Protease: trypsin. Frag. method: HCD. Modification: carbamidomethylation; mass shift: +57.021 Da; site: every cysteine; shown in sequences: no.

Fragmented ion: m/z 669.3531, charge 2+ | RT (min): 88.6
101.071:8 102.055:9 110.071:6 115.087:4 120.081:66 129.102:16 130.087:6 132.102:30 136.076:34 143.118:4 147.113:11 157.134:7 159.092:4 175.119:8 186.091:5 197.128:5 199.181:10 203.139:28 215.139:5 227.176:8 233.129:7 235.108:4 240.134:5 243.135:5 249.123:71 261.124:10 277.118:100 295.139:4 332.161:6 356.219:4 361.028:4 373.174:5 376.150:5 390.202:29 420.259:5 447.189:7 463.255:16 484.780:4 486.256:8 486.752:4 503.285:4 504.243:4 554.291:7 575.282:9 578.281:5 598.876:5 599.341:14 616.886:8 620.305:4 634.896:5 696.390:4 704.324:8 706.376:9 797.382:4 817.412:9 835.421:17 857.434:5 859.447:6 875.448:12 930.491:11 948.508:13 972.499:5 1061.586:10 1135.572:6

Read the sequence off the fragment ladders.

Neutral mass 1336.692 Da (precursor m/z 669.3531, 2+).

y series | from C-terminus | start H2O + H+ (19.018):
y1 132.102: +113.084 = L/I
y2 203.139: +71.037 = A
y4 463.255: +260.116 = a gap that may be L/I + M(+15.99), or P + Y (this step gives no order)
y5 578.281: +115.026 = D
y6 706.376: +128.095 = K
y7 835.421: +129.045 = E
y8 948.508: +113.087 = L/I
y9 1061.586: +113.078 = L/I
What is left from the last y ion to MH+: 276.11 = a gap that may be E + F (this step gives no order)

b ladder as read from the N-terminus, with a proton (1.007) as the base:
b2 277.118: +276.111 = a gap that may be E + F (this step gives no order)
b3 390.202: +113.084 = L/I
b4 503.285: +113.083 = L/I
b ion 875.448: +372.163 = perhaps W + W
b ion 972.499: +97.051 = P
b ion 1135.572: +163.073 = Y
Taking water and the last b ion from MH+ leaves 184.12 = a gap that may be A + L/I (this step gives no order)

So far the sequence reads <gap 276.111>LLEKDPYAL, with masses in place of the unread parts. Any L could be I.

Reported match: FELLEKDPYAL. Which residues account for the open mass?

276.111 = FE (calculated 276.111)
Whole peptide: calculated 1336.691 Da, measured 1336.692.

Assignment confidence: 99%
Peak annotations: y1 = 132.102, y2 = 203.139, y4 = 463.255, y5 = 578.281, y6 = 706.376, y7 = 835.421, y8 = 948.508, y9 = 1061.586, b2 = 277.118, b3 = 390.202, b4 = 503.285, b7 = 875.448, b8 = 972.499, b8++ = 486.752, b9 = 1135.572, y7-H2O = 817.412, y8-H2O = 930.491, b7-H2O = 857.434, a2 = 249.123, int(LL-CO) = 199.181, int(EL-CO) = 215.139, int(LL) = 227.176, int(PY-CO) = 233.129, int(YA) = 235.108, int(EL) = 243.135, int(PY) = 261.124, int(PYA) = 332.161, int(ELL) = 356.219, int(EKD) = 373.174, int(DPY) = 376.150, int(DPYA) = 447.189, int(LEKD) = 486.256, int(KDPY) = 504.243, imm E = 102.055, imm F = 120.081, imm Y = 136.076